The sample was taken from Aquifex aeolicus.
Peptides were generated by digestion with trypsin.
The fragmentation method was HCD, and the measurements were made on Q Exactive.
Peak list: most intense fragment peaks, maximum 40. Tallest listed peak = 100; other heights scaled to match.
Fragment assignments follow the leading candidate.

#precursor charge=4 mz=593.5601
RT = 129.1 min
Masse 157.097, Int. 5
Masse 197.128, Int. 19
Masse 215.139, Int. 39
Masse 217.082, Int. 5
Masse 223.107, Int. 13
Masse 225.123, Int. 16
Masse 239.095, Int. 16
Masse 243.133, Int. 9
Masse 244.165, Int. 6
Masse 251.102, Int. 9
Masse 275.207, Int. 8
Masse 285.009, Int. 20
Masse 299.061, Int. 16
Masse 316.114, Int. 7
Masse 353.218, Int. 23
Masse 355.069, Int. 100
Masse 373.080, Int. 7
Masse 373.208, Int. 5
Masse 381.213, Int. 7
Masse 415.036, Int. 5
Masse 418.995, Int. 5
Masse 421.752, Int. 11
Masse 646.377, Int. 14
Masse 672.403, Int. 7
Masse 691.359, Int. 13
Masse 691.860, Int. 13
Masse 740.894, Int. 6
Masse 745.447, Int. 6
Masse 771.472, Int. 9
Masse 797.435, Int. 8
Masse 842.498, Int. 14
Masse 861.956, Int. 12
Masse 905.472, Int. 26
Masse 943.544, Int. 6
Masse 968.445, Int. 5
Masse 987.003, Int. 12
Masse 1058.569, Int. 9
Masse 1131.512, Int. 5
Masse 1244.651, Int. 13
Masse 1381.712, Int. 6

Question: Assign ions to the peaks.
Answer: 275.207 y2, 646.377 y5, 745.447 y6, 842.498 y7, 421.752 y7^2, 943.544 y8, 1058.569 y9, 1244.651 y10, 1381.712 y11, 691.359 y11^2, 740.894 y12^2, 797.435 y13^2, 861.956 y14^2, 905.472 y15^2, 987.003 y16^2, 243.133 b2, 225.123 b2-H2O, 381.213 b4-H2O, 215.139 a2, 157.097 int GV, 197.128 int PV, 217.082 int SE, 223.107 int YS-CO, 251.102 int YS, 691.860 y11^2 13C

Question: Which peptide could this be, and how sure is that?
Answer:
* ELGVYSEIVHWDTPVEEIKK | 99%

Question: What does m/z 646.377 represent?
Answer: What appears at m/z 646.377 is y5, namely the last 5 residues (EEIKK), charge 1+.